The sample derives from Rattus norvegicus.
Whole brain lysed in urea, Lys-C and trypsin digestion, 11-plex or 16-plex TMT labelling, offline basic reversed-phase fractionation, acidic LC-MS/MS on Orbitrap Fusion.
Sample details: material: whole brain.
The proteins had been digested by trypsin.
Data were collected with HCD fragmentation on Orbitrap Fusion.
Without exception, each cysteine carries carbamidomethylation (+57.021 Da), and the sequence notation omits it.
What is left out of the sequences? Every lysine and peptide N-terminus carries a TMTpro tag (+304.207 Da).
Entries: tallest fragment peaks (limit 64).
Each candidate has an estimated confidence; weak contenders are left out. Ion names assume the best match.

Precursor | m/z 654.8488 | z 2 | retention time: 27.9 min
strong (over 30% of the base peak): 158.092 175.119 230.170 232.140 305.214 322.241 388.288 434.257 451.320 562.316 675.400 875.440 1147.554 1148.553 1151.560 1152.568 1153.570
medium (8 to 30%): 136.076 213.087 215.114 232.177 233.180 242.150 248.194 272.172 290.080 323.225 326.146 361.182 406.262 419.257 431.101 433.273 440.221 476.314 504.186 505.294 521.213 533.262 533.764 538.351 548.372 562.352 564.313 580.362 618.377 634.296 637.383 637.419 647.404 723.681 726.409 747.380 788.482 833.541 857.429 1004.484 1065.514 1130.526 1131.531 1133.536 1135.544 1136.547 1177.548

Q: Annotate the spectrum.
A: 158.092 is y1-NH3, 175.119 is y1, 215.114 is y2-NH3, 232.140 is y2, 305.214 is whole tag, 361.182 is y3, 406.262 is a1, 434.257 is b1, 504.186 is y4-NH3, 521.213 is y4, 562.316 is b2, 634.296 is y5, 647.404 is a3, 675.400 is b3, 747.380 is y6, 788.482 is b4, 857.429 is y7-H2O, 875.440 is y7

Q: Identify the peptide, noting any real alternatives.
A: EQLLCEGR
Reliability: 0.99